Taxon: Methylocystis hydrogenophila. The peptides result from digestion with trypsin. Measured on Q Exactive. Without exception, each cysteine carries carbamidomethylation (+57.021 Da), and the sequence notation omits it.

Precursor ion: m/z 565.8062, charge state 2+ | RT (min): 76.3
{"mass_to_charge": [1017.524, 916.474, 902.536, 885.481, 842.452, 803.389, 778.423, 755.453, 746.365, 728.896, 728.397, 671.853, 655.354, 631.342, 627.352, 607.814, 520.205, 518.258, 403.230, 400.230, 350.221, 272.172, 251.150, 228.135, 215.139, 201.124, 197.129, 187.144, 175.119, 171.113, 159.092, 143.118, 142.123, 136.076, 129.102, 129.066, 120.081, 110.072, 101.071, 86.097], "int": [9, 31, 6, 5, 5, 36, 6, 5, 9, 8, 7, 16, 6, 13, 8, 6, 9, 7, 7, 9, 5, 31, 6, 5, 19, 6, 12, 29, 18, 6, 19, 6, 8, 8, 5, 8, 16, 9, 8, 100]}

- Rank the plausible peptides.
  LTLGDIDLDR
Estimated confidence: 99%

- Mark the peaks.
  86.097 = immonium L/I | 143.118 = internal-LG-CO | 171.113 = internal-LG | 175.119 = y1 | 187.144 = a2 | 197.129 = b2-H2O | 215.139 = b2 | 403.230 = y3 | 518.258 = y4 | 631.342 = y5 | 746.365 = y6 | 803.389 = y7 | 916.474 = y8 | 1017.524 = y9

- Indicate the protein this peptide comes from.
  Phosphate regulon transcriptional regulatory protein PhoB (phoB, A0ABX6EJQ8, Methylocystis rosea), residues 148 to 157.